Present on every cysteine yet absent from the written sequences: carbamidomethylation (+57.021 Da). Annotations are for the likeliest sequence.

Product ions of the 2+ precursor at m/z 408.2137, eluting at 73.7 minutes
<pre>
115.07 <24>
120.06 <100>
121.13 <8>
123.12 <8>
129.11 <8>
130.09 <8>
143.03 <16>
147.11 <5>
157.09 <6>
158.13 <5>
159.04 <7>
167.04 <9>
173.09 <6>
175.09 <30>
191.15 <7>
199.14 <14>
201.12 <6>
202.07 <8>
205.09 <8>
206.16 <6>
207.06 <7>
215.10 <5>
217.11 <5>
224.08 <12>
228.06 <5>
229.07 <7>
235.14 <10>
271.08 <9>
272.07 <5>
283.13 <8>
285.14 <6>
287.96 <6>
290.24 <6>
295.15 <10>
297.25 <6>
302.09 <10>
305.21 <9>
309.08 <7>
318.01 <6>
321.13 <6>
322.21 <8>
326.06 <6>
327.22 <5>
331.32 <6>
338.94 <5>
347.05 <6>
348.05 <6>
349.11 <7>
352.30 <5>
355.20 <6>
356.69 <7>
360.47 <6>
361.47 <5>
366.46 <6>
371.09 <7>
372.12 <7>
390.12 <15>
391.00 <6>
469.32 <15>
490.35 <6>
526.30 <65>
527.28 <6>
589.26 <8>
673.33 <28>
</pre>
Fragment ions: 175.09 (y1 +R), 322.21 (y2 +F), 469.32 (y3 +F), 526.30 (y4 +G), 673.33 (y5 +F), 143.03 (b2 +AA), 290.24 (b3 +F), 157.09 (y1-H2O), 305.21 (y2-NH3), 115.07 (a2), 120.06 (immonium F), 527.28 (y4 isotope)
What it could be:
  AAFGFFR, probability 95%
Modifications: none
Formula: C41H54N10O8
Intensity explained: 46%
Bonds covered: 5 of 6
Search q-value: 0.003

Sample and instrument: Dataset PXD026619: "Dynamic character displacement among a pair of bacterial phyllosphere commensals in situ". Species in the dataset: Rhizobium sp. Leaf68 and Sphingomonas sp. Leaf257. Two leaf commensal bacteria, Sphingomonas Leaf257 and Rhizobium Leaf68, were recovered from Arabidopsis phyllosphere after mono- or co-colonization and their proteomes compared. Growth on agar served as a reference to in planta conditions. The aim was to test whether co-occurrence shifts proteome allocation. Cleaved with trypsin. Spectra were acquired by HCD fragmentation; the instrument was Orbitrap Fusion. Low-resolution MS/MS; allow 0.5 m/z on fragment masses.